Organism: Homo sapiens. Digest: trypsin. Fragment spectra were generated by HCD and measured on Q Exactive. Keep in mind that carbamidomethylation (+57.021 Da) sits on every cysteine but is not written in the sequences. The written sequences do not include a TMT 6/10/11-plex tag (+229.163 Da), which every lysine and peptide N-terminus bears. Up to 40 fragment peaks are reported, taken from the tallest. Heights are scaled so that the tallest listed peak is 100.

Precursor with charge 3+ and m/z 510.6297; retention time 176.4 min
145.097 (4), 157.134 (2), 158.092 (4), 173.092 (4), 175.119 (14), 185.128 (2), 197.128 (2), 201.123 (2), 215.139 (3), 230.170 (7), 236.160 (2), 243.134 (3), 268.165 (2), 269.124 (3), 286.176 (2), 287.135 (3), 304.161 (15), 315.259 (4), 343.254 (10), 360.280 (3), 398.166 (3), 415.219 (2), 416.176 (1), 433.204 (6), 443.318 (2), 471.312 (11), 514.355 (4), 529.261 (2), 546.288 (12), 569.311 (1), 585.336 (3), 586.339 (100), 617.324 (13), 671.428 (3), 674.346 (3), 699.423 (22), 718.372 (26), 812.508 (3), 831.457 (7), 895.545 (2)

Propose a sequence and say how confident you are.
LQDIITALEER (confidence 99%)

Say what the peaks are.
int TA-CO: 145.10
int AL-CO: 157.13
y1-NH3+: 158.09
int TA: 173.09
y1+: 175.12
int AL: 185.13
int IT-H2O: 197.13
int IT: 215.14
tag ion: 230.17
int LE: 243.13
int ITA-H2O: 268.17
int ITA: 286.18
y2-NH3+: 287.14
y2+: 304.16
a1+: 315.26
b1+: 343.25
int TALE: 415.22
y3-NH3+: 416.18
y3+: 433.20
a2+: 443.32
b2+: 471.31
y4-NH3+: 529.26
y4+: 546.29
b3-NH3+: 569.31
b3+: 586.34
y5+: 617.32
a4+: 671.43
b4+: 699.42
y6+: 718.37
b5+: 812.51
y7+: 831.46
b6-H2O+: 895.55

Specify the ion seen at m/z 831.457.
The peak at m/z 831.457 is the ion y7+, which here means the last 7 residues (ITALEER), charge 1+.